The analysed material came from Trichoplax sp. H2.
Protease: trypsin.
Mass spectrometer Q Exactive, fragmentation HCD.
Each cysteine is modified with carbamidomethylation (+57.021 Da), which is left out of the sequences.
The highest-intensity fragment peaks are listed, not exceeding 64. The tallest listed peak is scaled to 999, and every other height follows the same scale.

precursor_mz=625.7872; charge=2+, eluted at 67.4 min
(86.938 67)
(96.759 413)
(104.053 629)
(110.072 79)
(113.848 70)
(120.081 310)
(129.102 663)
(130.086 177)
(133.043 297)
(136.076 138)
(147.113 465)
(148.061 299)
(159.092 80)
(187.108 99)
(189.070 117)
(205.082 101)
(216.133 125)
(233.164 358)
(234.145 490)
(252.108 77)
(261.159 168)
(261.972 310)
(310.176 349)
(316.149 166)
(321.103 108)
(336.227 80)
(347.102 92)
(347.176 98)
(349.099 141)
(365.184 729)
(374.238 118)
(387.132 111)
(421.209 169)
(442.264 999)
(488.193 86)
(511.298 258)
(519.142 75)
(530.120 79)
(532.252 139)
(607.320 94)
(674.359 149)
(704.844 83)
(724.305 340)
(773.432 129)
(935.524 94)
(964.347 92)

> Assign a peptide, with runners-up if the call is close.
MGCEVYHNLK [0.99]

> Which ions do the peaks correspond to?
imm(M) (104.053), imm(H) (110.072), y1-H2O (129.102), y1-NH3 (130.086), imm(C(cam)) (133.043), imm(Y) (136.076), y1 (147.113), b2 (189.070), a3 (321.103), int(GCE) (347.102), b3 (349.099), y3 (374.238), y4 (511.298), y5 (674.359), y6 (773.432)

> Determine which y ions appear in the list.
y1, y3, y4, y5 and y6.

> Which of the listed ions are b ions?
b2 and b3.